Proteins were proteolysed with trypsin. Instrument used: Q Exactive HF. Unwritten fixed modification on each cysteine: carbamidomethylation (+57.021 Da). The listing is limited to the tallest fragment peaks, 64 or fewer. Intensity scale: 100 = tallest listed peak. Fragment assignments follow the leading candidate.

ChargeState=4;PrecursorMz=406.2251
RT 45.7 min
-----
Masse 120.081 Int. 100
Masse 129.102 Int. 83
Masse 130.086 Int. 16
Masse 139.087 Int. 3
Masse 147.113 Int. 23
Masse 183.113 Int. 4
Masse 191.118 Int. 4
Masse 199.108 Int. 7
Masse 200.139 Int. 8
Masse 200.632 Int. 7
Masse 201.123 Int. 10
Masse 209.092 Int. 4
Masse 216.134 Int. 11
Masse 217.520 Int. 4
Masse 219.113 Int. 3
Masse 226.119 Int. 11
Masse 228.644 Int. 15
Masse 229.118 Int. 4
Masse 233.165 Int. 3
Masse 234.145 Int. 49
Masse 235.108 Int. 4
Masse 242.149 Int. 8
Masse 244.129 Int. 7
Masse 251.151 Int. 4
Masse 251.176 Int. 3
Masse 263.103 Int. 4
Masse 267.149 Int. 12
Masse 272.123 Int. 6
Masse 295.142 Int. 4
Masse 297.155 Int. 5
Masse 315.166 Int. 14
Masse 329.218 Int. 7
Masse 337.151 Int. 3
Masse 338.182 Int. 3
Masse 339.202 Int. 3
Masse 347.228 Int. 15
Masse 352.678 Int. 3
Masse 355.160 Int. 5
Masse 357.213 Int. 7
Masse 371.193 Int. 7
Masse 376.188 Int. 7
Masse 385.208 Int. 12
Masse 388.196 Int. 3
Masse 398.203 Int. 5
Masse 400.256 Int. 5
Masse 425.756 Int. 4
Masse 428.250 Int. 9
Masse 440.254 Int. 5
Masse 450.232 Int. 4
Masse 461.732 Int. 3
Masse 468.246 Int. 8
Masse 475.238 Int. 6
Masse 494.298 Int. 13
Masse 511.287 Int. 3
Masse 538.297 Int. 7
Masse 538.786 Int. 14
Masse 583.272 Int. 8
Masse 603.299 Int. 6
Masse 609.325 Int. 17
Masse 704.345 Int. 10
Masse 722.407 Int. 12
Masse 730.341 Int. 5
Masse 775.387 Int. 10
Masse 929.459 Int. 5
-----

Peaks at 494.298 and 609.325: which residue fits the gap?
Gap: 115.027 | Match: aspartate (D) | Residue mass: 115.027

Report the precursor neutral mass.
Taking the proton mass 1.00728 off the m/z and then multiplying by 4 gives 1620.871 Da.

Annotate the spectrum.
y1 = 147.113, y2 = 234.145, y3 = 347.228, y4 = 494.298, y5 = 609.325, y6 = 722.407, y7^2 = 425.756, b2 = 200.139, b3 = 315.166, b4 = 428.250, y1-H2O = 129.102, y1-NH3 = 130.086, y2-H2O = 216.134, y3-H2O = 329.218, y9-H2O^2 = 538.297, y9-NH3^2 = 538.786, b2-NH3 = 183.113, b3-H2O = 297.155, b5-H2O = 511.287, a4 = 400.256, internal LS = 201.123, internal DL = 229.118, internal DF-CO = 235.108, internal KD = 244.129, internal DF = 263.103, internal KDL = 357.213, internal IDF = 376.188, imm F = 120.081

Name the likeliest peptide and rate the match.
AKDLTQDKIDFLSK, near certain, 99%
Another precursor seems to contribute: FFFATQHYR (3+, m/z 406.20): b2 = 295.142, y2 = 338.182, y3 = 475.238, y4 = 603.299, y5 = 704.345, y6 = 775.387